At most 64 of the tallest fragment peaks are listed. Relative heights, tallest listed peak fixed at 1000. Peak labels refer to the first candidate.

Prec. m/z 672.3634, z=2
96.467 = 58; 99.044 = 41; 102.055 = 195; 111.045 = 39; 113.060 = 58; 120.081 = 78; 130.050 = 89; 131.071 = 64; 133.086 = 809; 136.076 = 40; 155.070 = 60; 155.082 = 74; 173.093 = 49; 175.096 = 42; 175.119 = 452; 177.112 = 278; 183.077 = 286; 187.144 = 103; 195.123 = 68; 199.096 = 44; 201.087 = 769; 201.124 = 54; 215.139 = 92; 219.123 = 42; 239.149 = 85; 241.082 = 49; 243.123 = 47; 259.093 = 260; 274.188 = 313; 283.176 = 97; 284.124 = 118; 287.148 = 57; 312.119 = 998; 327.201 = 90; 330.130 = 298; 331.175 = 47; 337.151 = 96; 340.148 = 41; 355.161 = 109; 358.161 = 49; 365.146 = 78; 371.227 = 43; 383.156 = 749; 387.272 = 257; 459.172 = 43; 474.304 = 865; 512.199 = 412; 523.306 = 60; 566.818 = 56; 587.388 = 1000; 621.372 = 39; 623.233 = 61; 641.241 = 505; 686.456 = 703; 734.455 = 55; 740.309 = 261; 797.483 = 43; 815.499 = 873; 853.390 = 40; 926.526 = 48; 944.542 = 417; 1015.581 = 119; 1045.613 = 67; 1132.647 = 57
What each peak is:
102.055 → E immonium
173.093 → AE-CO internal
175.119 → y1
183.077 → b2-NH3
201.087 → AE internal
201.124 → LS internal
241.082 → EE-H2O internal
259.093 → EE internal
274.188 → y2
312.119 → b3-NH3
330.130 → EAE internal
340.148 → EEV-H2O internal
358.161 → EEV internal
383.156 → b4-NH3
387.272 → y3
459.172 → EAEE internal
474.304 → y4
512.199 → b5-NH3
587.388 → y5
641.241 → b6-NH3
686.456 → y6
740.309 → b7-NH3
797.483 → y7-H2O
815.499 → y7
853.390 → b8-NH3
926.526 → y8-H2O
944.542 → y8
1015.581 → y9
Putative IDs:
  QAEAEEVLSLVR (99%)
Elemental formula: C57H98N16O21
Protein: Lam-1 (WBGene00098403, A0A2A6CB13)
Position in protein: 1393-1404
Organism: Pristionchus pacificus
Precursor neutral mass: 1342.712 Da

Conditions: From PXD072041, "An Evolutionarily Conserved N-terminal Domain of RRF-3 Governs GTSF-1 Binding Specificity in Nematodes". Organisms in this study: Caenorhabditis briggsae and Pristionchus pacificus. Sample details: material: whole animals (gravid adults); genotype: wild type; treatment: IgG control (rabbit IgG); time: adult; extract: immunoprecipitation. Peptides were produced with trypsin as the protease. Peptides were fragmented with HCD and the spectra were recorded on Q Exactive Plus.